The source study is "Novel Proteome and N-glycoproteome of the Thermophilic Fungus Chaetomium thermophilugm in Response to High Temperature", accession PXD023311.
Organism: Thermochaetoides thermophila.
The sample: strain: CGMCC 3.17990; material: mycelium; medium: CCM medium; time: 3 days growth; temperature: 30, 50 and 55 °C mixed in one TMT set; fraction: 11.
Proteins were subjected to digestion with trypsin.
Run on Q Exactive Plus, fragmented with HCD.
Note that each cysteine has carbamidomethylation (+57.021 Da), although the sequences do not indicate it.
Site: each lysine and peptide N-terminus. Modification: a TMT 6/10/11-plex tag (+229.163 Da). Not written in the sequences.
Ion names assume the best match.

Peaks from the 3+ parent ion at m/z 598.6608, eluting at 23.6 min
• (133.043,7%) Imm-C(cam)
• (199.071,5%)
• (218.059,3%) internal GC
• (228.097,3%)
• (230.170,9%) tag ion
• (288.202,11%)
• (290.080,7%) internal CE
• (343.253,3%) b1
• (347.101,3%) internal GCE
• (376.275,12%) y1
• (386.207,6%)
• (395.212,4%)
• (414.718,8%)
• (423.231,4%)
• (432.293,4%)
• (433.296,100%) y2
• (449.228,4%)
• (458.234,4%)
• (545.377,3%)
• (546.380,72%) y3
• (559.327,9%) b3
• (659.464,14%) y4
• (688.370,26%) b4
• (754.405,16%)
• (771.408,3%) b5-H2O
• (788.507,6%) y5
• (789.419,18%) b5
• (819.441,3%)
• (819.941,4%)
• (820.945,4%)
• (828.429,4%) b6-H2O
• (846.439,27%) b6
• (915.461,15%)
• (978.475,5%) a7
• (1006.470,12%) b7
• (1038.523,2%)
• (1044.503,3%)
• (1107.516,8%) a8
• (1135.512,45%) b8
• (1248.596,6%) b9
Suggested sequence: LSEETGCEILGK [very high]
Molecular formula: C71[13C]8H134N16[15N]2O26S
Calculated mass: 1792.9646 Da
Mass error: -2.3 ppm
Intensity explained: 80%
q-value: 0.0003
Observed mass: 1792.961 Da